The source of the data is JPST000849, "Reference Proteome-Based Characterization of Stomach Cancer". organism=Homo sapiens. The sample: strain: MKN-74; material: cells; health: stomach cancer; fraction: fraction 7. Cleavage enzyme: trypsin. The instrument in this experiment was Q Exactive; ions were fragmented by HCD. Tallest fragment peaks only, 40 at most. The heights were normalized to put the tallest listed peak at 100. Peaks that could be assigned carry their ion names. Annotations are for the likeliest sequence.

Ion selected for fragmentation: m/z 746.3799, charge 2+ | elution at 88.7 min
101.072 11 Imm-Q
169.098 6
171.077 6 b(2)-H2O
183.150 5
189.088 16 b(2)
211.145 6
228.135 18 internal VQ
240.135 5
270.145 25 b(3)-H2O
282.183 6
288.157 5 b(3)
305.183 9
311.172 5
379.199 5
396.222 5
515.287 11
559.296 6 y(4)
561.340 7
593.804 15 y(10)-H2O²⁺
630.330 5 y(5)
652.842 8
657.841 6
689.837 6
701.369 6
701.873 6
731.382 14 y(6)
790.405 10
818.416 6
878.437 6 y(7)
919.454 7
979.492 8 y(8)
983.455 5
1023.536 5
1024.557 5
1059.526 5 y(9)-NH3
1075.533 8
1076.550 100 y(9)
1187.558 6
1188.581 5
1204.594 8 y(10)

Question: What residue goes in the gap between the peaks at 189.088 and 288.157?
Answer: Observed 99.069, residue mass 99.068, matched to valine (V).

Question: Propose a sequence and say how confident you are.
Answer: TSVQPTFTASQYR(+6) - very strong, 99%

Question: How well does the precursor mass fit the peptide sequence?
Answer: We calculate m/z 746.3803, so the error is -0.6 ppm.

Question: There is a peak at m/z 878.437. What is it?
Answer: Peak m/z 878.437 -> y(7): the last 7 residues (FTASQYR), charge 1+.